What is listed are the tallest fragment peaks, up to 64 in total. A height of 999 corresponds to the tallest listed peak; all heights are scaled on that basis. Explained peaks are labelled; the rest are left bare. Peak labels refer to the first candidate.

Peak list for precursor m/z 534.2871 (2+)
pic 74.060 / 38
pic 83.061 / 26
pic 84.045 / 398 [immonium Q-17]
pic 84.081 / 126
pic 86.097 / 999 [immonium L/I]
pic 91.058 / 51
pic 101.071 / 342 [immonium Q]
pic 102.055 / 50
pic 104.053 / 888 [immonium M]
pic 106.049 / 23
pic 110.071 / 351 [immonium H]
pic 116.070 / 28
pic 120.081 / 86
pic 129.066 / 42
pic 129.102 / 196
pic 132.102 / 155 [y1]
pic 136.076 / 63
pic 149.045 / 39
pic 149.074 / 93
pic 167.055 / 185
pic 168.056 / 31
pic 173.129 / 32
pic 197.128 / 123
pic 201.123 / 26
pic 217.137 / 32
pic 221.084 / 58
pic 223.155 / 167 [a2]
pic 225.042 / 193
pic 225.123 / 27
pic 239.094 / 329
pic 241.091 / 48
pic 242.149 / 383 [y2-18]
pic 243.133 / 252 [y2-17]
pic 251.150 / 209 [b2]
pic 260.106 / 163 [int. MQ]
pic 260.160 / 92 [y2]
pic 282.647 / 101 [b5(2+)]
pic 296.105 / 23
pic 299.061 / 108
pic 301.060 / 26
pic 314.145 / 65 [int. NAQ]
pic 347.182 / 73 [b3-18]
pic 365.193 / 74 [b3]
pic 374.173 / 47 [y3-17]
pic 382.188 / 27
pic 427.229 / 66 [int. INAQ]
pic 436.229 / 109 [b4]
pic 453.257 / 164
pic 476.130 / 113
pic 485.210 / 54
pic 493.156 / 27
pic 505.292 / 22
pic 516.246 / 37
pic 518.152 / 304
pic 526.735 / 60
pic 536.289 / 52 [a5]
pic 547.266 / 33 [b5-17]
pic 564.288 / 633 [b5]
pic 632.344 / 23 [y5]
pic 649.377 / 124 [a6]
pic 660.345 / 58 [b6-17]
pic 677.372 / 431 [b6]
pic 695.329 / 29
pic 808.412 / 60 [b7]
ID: HINAQIMQL
Conf.: 99%
Molecular formula: C46H78N14O13S | Share of listed intensity explained: 68% | Taxon: Homo sapiens | Residues whose order the peaks leave open: H1-I2

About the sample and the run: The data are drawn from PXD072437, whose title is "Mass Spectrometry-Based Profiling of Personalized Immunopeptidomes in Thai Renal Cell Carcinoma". The sample under study is from Homo sapiens. Sample details: material: kidney tumour tissue; clinical group: renal cell carcinoma; extract: HLA class I immunopeptides (W6/32 immunoprecipitation); fraction: 5. Keep in mind that nobody digested this sample with a protease before measuring it. Acquired on Q Exactive HF.